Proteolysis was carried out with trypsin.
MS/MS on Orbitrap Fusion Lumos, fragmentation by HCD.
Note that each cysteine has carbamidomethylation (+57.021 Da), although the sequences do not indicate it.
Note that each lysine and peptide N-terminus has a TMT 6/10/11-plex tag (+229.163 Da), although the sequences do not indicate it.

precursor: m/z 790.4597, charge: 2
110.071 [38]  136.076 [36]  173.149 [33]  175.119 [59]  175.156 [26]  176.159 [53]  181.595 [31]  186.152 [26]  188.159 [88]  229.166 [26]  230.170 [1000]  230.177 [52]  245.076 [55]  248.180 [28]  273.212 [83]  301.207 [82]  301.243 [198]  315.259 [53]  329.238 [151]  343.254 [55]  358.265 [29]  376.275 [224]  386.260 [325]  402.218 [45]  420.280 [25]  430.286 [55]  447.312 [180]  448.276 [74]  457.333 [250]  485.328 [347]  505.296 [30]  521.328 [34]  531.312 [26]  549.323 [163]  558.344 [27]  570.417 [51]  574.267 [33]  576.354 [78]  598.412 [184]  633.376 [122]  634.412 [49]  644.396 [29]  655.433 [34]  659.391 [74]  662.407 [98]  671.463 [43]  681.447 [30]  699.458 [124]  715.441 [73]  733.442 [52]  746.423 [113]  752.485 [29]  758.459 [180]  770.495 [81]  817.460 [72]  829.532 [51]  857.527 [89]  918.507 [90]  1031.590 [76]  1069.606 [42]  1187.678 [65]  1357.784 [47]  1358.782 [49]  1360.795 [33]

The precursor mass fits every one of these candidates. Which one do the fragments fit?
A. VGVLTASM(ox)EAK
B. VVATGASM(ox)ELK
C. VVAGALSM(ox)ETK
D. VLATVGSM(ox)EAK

The answer is A. How many b and y ions match? 10 for A, 2 for B, 2 for C and 6 for D.

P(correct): 0.99
Peak identities: 230.170 -> whole tag; 485.328 -> b3; 386.260 -> b2; 457.333 -> a3; 376.275 -> y1; 301.243 -> a1; 598.412 -> b4; 758.459 -> parent-CH4SO^2; 447.312 -> y2; 329.238 -> b1; 699.458 -> b5; 746.423 -> y5-CH4SO; 918.507 -> y7-CH4SO; 857.527 -> b7; 770.495 -> b6; 576.354 -> y3; 1031.590 -> y8-CH4SO; 659.391 -> y4-CH4SO; 817.460 -> y6-CH4SO; 1187.678 -> y10-CH4SO; 430.286 -> y2-NH3; 570.417 -> a4; 829.532 -> a7; 671.463 -> a5; 1069.606 -> b9-CH4SO; 681.447 -> b5-H2O; 752.485 -> b6-H2O; 358.265 -> a2; 558.344 -> y3-H2O